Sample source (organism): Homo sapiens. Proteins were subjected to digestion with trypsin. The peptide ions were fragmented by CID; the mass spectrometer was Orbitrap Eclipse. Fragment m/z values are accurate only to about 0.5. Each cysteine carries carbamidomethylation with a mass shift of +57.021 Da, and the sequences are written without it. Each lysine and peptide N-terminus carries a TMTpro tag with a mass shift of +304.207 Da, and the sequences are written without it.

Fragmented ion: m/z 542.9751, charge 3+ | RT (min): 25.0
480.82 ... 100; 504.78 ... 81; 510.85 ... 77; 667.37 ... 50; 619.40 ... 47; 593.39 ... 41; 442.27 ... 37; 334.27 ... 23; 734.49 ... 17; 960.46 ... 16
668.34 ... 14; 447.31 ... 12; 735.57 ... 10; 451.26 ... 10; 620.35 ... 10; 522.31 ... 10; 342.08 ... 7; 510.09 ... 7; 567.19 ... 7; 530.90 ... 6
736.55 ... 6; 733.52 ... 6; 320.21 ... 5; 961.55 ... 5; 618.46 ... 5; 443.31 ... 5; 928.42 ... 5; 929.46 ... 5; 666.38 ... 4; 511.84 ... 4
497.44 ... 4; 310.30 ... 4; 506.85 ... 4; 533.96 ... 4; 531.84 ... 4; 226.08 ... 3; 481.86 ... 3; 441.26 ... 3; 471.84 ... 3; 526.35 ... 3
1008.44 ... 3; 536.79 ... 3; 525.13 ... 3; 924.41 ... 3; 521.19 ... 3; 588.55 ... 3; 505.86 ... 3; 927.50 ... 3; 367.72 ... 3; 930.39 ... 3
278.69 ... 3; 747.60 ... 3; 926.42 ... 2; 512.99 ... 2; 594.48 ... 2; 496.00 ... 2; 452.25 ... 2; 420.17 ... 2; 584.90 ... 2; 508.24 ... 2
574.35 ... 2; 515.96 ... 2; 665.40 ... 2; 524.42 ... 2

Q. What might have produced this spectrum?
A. HPQPEDPAK
Reliability: high

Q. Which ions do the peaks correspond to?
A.
334.27  b3^2
367.72  y4^2
442.27  b1
443.31  b1 M+1
447.31  b5^2
451.26  y1
452.25  y1 M+1
480.82  y6^2
504.78  b6^2
522.31  y2
593.39  y8^2
619.40  y3
620.35  y3 M+1
667.37  b3
668.34  b3 M+1
734.49  y4
735.57  y4 M+1
960.46  y6
961.55  y6 M+1
1008.44  b6

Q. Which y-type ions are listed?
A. y1, y2, y3, y4, y6 and y8.